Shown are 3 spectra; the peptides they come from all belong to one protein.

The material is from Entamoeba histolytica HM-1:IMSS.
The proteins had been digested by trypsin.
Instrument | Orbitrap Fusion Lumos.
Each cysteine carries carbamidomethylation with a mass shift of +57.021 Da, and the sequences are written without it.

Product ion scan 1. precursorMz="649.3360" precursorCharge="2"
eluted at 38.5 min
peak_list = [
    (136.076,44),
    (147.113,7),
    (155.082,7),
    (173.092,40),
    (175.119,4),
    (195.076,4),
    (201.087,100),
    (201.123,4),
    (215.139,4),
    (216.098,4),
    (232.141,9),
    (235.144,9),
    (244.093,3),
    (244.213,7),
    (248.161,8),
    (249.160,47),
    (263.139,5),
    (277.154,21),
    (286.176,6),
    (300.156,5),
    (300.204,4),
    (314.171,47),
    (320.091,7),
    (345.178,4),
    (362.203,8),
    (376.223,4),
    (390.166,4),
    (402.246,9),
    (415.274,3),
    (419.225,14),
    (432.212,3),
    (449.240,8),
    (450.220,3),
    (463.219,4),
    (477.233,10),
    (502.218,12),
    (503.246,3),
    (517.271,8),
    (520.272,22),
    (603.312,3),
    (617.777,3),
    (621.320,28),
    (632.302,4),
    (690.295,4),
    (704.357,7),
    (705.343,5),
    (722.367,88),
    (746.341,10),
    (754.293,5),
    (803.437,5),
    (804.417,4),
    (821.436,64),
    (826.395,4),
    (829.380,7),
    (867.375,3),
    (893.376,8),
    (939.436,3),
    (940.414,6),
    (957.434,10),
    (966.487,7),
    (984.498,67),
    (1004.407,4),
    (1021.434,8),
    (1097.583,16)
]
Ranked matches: {"AEIYVTTTGNTK": "99%"}
Explained peaks: 136.076: immonium Y, 147.113: y1+, 173.092: a2+, 201.087: b2+, 201.123: VT internal, 216.098: NT internal, 235.144: YV-CO internal, 248.161: y2+, 263.139: YV internal, 286.176: a3+, 314.171: b3+, 345.178: y3-NH3+, 362.203: y3+, 376.223: IYV internal, 419.225: y4+, 449.240: a4+, 477.233: b4+, 503.246: y5-NH3+, 520.272: y5+, 603.312: y6-H2O+, 621.320: y6+, 704.357: y7-H2O+, 705.343: y7-NH3+, 722.367: y7+, 804.417: y8-NH3+, 821.436: y8+, 966.487: y9-H2O+, 984.498: y9+, 1097.583: y10+
Likely also present: YIQM(ox)NDDGIGR [z=2] - 175.119: y1+, 232.141: y2+, 277.154: b2+, 402.246: y4+, 517.271: y5+, 632.302: y6+, 746.341: y7+, 893.376: y8+, 1021.434: y9+

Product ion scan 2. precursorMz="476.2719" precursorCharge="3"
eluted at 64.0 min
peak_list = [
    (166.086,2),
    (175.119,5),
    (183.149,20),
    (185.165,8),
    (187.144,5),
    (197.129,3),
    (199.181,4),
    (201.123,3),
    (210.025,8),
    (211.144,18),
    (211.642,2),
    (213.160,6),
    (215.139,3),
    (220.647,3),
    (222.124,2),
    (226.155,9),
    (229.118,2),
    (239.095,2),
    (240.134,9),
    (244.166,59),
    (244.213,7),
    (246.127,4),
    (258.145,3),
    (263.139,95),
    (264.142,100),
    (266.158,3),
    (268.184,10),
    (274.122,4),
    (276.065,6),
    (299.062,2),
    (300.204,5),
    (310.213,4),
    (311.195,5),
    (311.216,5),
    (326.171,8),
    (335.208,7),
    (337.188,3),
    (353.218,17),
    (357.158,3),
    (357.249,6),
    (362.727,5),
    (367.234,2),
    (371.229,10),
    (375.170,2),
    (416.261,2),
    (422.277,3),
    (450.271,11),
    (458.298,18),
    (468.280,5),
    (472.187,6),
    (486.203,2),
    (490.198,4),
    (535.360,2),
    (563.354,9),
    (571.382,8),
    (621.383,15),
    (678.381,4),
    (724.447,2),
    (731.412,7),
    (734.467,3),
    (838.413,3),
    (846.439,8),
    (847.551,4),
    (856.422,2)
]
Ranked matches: {"EKLPIDCITLPK": "99%"}
Explained peaks: 220.647: y4-H2O++, 226.155: y2-H2O+, 240.134: b2-H2O+, 244.166: y2+, 258.145: b2+, 326.171: PID internal, 353.218: b3-H2O+, 357.158: CIT-H2O internal, 357.249: y3+, 371.229: b3+, 375.170: CIT internal, 450.271: b4-H2O+, 458.298: y4+, 468.280: b4+, 486.203: PIDC internal, 490.198: DCIT internal, 563.354: b5-H2O+, 571.382: y5+, 678.381: b6-H2O+, 731.412: y6+, 838.413: b7-H2O+, 846.439: y7+, 856.422: b7+

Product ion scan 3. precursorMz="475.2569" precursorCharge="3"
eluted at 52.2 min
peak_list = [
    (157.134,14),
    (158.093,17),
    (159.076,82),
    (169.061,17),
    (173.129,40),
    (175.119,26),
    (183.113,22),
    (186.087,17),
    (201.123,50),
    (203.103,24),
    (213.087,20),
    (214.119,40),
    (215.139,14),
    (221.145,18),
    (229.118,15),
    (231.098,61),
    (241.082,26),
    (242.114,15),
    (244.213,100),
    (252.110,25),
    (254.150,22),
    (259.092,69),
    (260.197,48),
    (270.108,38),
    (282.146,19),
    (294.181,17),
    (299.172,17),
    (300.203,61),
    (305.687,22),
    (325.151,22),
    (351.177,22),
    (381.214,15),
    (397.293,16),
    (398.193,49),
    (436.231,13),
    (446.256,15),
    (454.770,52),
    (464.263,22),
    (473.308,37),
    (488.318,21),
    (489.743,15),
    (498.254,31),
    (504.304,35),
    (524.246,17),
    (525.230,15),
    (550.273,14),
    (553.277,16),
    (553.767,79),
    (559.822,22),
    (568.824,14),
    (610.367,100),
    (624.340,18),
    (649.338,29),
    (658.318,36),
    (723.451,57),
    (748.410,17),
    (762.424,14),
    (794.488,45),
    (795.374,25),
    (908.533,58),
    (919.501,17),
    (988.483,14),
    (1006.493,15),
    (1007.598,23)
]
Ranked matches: {"GTEEVNALHNVLK": "99%"}
Explained peaks: 159.076: b2+, 260.197: y2+, 270.108: b3-H2O+, 299.172: NAL internal, 305.687: y5++, 351.177: HNV internal, 436.231: NALH internal, 446.256: y8-NH3++, 454.770: y8++, 464.263: LHNV internal, 473.308: y4+, 504.304: y9++, 524.246: b10-H2O++, 559.822: y10-H2O++, 568.824: y10++, 610.367: y5+, 624.340: y11-H2O++, 723.451: y6+, 794.488: y7+, 908.533: y8+, 1007.598: y9+

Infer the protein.
Adenosylhomocysteinase (EHI_068250, C4LU18).

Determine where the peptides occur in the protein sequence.
GTEEVNALHNVLK (156-168), AEIYVTTTGNTK (304-315), EKLPIDCITLPK (411-422).

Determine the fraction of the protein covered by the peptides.
Coverage = 37/466 residues = 8%.